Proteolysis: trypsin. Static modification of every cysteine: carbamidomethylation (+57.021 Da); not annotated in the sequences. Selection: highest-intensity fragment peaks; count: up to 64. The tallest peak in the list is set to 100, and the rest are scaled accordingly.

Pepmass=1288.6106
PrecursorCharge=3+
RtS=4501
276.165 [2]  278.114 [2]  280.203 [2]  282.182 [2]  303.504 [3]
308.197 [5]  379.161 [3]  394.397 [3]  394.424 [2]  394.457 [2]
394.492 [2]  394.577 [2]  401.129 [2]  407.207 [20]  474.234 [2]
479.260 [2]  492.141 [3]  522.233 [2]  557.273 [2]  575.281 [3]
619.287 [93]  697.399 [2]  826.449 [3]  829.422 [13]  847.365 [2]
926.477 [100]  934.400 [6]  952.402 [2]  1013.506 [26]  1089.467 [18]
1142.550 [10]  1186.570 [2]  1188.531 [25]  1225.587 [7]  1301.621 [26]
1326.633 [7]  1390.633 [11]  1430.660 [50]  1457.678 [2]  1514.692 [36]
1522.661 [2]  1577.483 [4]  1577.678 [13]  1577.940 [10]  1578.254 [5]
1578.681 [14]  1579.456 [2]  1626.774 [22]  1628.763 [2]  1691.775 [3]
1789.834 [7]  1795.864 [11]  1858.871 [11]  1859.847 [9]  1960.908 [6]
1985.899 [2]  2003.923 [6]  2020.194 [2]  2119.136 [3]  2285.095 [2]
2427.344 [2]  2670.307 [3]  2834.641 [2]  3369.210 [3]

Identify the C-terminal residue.
It is arginine (R).

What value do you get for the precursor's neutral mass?
Using (m/z − 1.00728) × 3, the mass is 3862.810 Da.

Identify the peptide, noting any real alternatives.
1) DTDCITFVHVIEPVYNTPAIGMTM(ox)ESPPIPDMTR (fairly high, 95%)

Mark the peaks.
y2	276.165
YN internal	278.114
PAI internal	282.182
PPI internal	308.197
YNT internal	379.161
y3	407.207
PVYN internal	474.234
HVIE internal	479.260
b4	492.141
y4	522.233
PVYNT internal	575.281
y5	619.287
y7	829.422
y8	926.477
b8-H2O	934.400
b8	952.402
y9	1013.506
b9	1089.467
y10	1142.550
b10	1188.531
y11-CH4SO	1225.587
b11	1301.621
y12-CH4SO	1326.633
y12	1390.633
b12	1430.660
y13-CH4SO	1457.678
y14-CH4SO	1514.692
y14	1578.681
b14	1626.774
y15	1691.775
b15	1789.834
y17-CH4SO	1795.864
y17	1859.847
y18	1960.908

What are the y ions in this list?
y2, y3, y4, y5, y7, y8, y9, y10, y12, y14, y15, y17 and y18.

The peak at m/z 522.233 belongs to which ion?
At m/z 522.233: y4, corresponding to the last 4 residues (DMTR), charge 1+.

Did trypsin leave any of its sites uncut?
No missed cleavages.